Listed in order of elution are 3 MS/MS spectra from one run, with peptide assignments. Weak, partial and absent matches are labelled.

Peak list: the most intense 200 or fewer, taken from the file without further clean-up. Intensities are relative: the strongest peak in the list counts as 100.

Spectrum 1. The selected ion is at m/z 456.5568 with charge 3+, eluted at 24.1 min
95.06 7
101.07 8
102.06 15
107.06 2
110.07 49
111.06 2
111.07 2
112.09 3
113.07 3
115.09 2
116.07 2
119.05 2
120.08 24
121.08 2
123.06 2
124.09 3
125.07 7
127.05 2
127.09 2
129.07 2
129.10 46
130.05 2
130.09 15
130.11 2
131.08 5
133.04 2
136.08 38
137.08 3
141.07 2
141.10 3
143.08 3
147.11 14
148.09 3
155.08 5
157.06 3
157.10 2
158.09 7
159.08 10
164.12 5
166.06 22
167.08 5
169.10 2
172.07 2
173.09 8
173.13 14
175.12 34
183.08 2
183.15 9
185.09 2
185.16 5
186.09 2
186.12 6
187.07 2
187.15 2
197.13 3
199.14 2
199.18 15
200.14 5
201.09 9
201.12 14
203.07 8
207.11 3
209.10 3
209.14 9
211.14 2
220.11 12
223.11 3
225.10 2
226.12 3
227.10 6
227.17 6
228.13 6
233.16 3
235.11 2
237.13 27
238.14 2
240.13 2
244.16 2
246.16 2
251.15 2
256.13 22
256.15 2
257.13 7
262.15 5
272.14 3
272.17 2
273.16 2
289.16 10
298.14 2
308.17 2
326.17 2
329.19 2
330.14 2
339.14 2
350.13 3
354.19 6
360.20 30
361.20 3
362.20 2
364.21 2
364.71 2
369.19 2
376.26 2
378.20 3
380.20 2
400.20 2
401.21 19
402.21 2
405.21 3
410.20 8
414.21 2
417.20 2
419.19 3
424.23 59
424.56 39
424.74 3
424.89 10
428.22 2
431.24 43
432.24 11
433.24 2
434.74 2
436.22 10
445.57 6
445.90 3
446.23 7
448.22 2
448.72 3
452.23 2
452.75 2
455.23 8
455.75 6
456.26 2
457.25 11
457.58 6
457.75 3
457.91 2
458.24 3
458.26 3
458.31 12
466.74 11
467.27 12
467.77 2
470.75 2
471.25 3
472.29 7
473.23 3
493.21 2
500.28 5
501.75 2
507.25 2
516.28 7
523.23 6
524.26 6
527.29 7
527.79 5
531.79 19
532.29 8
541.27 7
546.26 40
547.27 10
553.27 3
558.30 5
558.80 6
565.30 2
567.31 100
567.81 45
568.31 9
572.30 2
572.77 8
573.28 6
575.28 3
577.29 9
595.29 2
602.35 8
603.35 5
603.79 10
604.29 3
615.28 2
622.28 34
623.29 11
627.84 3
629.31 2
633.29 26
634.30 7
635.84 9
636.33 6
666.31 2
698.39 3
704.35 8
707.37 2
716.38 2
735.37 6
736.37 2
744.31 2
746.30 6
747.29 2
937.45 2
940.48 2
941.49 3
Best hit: SK[+57.0215]YADLSDAANR [possible, 55%] or [+57.0215]-SKYADLSDAANR [unlikely, 15%]
Assigned peaks (first sequence): 112.09 -> R-NH3 immonium; 136.08 -> Y immonium; 137.08 -> Y immonium 13C; 158.09 -> y1-NH3+; 175.12 -> y1+; 256.13 -> b2-NH3+; 257.13 -> int AAN; 272.14 -> y2-NH3+; 273.16 -> b2+; 289.16 -> y2+; 350.13 -> int YAD; 360.20 -> y3+; 361.20 -> y3+ 13C; 414.21 -> y4-NH3+; 419.19 -> b3-NH3+; 431.24 -> y4+; 432.24 -> y4+ 13C; 436.22 -> b3+; 546.26 -> y5+; 547.27 -> y5+ 13C; 615.28 -> y6-H2O+; 622.28 -> b5+; 623.29 -> b5+ 13C; 633.29 -> y6+; 634.30 -> y6+ 13C; 707.37 -> a6+; 735.37 -> b6+; 736.37 -> b6+ 13C

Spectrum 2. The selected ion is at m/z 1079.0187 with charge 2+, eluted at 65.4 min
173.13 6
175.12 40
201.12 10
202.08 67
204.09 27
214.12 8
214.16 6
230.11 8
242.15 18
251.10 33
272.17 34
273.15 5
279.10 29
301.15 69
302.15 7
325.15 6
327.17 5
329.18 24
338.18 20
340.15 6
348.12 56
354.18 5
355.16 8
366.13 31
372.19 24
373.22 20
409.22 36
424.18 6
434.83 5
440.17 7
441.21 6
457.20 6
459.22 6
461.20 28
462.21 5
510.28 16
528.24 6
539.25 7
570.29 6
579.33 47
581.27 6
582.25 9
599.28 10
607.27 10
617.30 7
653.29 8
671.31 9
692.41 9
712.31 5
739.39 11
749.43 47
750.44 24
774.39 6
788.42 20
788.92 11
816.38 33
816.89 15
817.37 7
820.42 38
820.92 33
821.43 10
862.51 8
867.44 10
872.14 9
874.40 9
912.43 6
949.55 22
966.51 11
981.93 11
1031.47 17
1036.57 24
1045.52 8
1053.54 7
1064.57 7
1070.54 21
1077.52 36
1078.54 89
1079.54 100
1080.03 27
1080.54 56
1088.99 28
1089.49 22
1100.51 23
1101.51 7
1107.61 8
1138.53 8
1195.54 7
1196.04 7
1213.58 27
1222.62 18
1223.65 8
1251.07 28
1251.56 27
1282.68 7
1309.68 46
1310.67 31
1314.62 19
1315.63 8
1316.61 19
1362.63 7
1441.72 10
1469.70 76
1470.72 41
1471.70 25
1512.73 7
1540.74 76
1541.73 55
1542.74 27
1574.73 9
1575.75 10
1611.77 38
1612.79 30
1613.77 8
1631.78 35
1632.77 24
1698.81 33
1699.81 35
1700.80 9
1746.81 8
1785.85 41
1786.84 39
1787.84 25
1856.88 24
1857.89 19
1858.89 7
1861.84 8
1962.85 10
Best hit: SNVASSAAC[+57.0215]SS[+27.9949]ASSLGLGLAYR [possible, 45%] or SNVASSAAC[+57.0215]S[+27.9949]SASSLGLGLAYR [possible, 40%]
Assigned peaks (first sequence): 173.13 -> int SL-CO; 175.12 -> y1+; 201.12 -> int SL; 202.08 -> b2+; 214.12 -> int NV; 230.11 -> int SAA; 242.15 -> int GLA; 273.15 -> a3+; 301.15 -> b3+; 302.15 -> b3+ 13C; 338.18 -> y2+; 354.18 -> b4-H2O+; 355.16 -> b4-NH3+; 372.19 -> b4+; 409.22 -> y3+; 441.21 -> b5-H2O+; 459.22 -> b5+; 528.24 -> b6-H2O+; 579.33 -> y5+; 599.28 -> b7-H2O+; 617.30 -> b7+; 671.31 -> b8-NH3+; 692.41 -> y6+; 749.43 -> y7+; 750.44 -> y7+ 13C; 862.51 -> y8+; 949.55 -> y9+; 1036.57 -> y10+; 1107.61 -> y11+; 1309.68 -> y13+; 1469.70 -> y14+; 1470.72 -> y14+ 13C; 1540.74 -> y15+; 1541.73 -> y15+ 13C; 1542.74 -> y15+ 13C2; 1611.77 -> y16+; 1698.81 -> y17+; 1699.81 -> y17+ 13C; 1785.85 -> y18+; 1856.88 -> y19+; 1857.89 -> y19+ 13C; 1858.89 -> y19+ 13C2

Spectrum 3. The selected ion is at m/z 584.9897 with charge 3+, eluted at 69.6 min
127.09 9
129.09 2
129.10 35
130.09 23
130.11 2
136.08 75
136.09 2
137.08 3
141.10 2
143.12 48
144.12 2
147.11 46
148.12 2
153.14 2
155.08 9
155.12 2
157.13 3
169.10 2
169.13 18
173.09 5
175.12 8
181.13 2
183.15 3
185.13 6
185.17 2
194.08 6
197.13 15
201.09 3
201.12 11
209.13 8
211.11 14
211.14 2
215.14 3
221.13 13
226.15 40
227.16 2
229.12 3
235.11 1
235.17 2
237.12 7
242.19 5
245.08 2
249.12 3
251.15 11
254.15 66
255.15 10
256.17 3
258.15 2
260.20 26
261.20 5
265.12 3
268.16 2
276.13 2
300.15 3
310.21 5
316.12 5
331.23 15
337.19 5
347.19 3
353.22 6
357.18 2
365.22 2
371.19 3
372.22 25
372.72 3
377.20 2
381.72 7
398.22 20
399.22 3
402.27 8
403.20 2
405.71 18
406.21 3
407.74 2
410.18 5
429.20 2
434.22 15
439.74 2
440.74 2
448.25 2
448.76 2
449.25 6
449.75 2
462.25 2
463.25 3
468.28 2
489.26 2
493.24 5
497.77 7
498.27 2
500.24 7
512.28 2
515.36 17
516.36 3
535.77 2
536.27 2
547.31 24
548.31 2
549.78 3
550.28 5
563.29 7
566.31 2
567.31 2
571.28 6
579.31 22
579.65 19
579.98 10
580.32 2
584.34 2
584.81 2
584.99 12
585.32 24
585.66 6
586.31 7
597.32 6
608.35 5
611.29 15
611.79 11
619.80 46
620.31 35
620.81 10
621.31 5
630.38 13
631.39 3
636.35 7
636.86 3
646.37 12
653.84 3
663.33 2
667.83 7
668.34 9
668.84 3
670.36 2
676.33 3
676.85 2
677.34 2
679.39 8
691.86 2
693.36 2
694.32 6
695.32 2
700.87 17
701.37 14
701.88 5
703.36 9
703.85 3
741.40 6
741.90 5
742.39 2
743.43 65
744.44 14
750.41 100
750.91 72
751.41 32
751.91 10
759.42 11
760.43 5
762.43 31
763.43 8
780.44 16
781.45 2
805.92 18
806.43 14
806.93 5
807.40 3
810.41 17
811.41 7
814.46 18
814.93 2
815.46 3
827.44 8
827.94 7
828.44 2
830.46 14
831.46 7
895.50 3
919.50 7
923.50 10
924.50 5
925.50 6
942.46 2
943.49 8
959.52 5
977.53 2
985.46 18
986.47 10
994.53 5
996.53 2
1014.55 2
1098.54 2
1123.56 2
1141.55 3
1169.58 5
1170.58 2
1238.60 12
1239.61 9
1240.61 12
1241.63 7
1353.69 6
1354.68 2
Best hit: [+26.0157]-VQVERDGLAEDLAALK [possible, 60%]
Assigned peaks: 129.10 -> y1-H2O+; 130.09 -> y1-NH3+; 130.11 -> y1-H2O+ 13C; 147.11 -> y1+; 148.12 -> y1+ 13C; 157.13 -> int LA-CO; 173.09 -> int AE-CO; 185.13 -> int LA; 201.09 -> int AE; 201.12 -> int VE-CO; 211.11 -> int VE-H2O; 226.15 -> a2+; 227.16 -> a2+ 13C; 229.12 -> int VE; 237.12 -> b2-NH3+; 242.19 -> y2-H2O+; 245.08 -> int ED; 254.15 -> b2+; 255.15 -> b2+ 13C; 256.17 -> int LAA; 260.20 -> y2+; 261.20 -> y2+ 13C; 300.15 -> int DLA; 316.12 -> int AED; 331.23 -> y3+; 353.22 -> b3+; 357.18 -> int QVE; 371.19 -> int GLAE; 377.20 -> b6++; 402.27 -> y4+; 405.71 -> b7++; 406.21 -> b7++ 13C; 429.20 -> int LAED; 462.25 -> b8++; 489.26 -> b9-NH3++; 497.77 -> b9++; 498.27 -> b9++ 13C; 515.36 -> y5+; 516.36 -> y5+ 13C; 579.31 -> p-NH3+++; 579.65 -> p-NH3+++ 13C; 579.98 -> p-NH3+++ 13C2; 580.32 -> p-NH3+++ 13C3; 584.99 -> p+++; 585.32 -> p+++ 13C; 585.66 -> p+++ 13C2; 611.29 -> b11-NH3++; 611.79 -> b11-NH3++ 13C; 619.80 -> b11++; 620.31 -> b11++ 13C; 620.81 -> b11++ 13C2; 621.31 -> b11++ 13C3; 630.38 -> y6+; 631.39 -> y6+ 13C; 636.35 -> y12++; 636.86 -> y12++ 13C; 667.83 -> b12-NH3++; 668.34 -> b12-NH3++ 13C; 668.84 -> b12-NH3++ 13C2; 691.86 -> y13-H2O++; 700.87 -> y13++; 701.37 -> y13++ 13C; 701.88 -> y13++ 13C2; 703.36 -> b13-NH3++; 741.40 -> y14-H2O++; 741.90 -> y14-H2O++ 13C; 750.41 -> y14++; 750.91 -> y14++ 13C; 751.41 -> y14++ 13C2; 751.91 -> y14++ 13C3; 759.42 -> y7+; 760.43 -> y7+ 13C; 805.92 -> y15-NH3++; 806.43 -> y15-NH3++ 13C; 806.93 -> y15-NH3++ 13C2; 810.41 -> b7+; 811.41 -> b7+ 13C; 830.46 -> y8+; 831.46 -> y8+ 13C; 895.50 -> a8+; 923.50 -> b8+; 924.50 -> b8+ 13C; 994.53 -> b9+; 1238.60 -> b11+; 1239.61 -> b11+ 13C; 1240.61 -> b11+ 13C2

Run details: The study covers Homo sapiens and Mus musculus. The study maps the composition of the excitatory synapse by proteomics of postsynaptic density (PSD) preparations from human iPSC-derived induced neurons and third-trimester fetal human cortex. It also maps the interactors of the neurodevelopmental disorder proteins CUL3 and DDX3X by immunoprecipitation from adult mouse cortex, with IgG as control. PSD fractionation (sucrose/Triton/deoxycholate) or antibody immunoprecipitation from cortex lysate; SDS-PAGE, gel slices trypsin-digested, peptides extracted, stage-tip desalting; nanoLC (EASY-nLC1200) on Q Exactive Plus Orbitrap. Recorded for this sample: strain: hiPSC-derived induced neurons; material: induced neurons; time: 3 weeks; extract: postsynaptic density fraction. Digestion: trypsin. These are HCD spectra.